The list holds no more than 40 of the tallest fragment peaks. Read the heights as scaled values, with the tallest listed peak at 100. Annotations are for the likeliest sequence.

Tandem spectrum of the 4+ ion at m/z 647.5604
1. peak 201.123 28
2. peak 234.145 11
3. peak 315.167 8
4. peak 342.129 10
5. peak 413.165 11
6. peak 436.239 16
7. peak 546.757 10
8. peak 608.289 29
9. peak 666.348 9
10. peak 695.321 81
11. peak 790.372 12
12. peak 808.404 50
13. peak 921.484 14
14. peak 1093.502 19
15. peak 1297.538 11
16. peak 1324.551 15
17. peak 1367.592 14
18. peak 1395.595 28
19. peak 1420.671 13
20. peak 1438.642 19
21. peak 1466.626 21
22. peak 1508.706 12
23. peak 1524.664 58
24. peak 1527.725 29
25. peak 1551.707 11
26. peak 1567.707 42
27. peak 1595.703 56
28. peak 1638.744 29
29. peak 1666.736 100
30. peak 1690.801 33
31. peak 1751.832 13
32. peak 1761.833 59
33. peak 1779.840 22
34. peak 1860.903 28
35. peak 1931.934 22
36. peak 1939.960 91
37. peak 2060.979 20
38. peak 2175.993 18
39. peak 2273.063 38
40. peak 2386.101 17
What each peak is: no assignments
Call: unknown
Precursor neutral mass: 2586.212 Da

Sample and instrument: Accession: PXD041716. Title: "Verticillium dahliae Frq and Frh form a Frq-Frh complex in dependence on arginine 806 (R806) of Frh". Derived from Verticillium dahliae JR2. Sample conditions: strain: JR2; material: mycelium; medium: simulated xylem medium; time: 2 days; extract: GFP pull-down eluate. The proteins were cleaved with trypsin. MS instrument: Q Exactive HF. The peak lists were processed by MaxQuant, which moves fragments of known charge to their 1+ m/z.